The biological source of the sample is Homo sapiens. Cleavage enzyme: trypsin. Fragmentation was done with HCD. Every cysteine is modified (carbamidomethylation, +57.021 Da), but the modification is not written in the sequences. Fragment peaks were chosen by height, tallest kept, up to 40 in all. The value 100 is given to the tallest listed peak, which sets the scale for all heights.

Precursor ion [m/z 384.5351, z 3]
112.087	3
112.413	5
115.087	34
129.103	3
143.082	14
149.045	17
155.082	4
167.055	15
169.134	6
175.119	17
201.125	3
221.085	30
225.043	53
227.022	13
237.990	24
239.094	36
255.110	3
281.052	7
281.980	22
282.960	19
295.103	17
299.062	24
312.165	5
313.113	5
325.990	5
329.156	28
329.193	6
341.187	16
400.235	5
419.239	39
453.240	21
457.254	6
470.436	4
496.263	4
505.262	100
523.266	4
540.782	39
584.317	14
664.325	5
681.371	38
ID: AAGDRPPSAPGR
Confidence: 99%
Mods: none | Elemental formula: C47H78N18O16 | Precursor error: -0.7 ppm | Share of listed intensity explained: 51% | Protein's organism: Homo sapiens | Order not fixed by the main ion series: G3-D4, P7-S8, P10-G11
Fragment assignments: 175.119 = y1+, 329.193 = y3+, 400.235 = y4+, 584.317 = y6+, 681.371 = y7+, 341.187 = y7++, 419.239 = y8++, 505.262 = y10++, 540.782 = y11++, 143.082 = b2+, 312.165 = y3-NH3+, 496.263 = y10-H2O++, 115.087 = a2+, 155.082 = internal PG, 329.156 = internal GDR, 112.087 = immonium R-NH3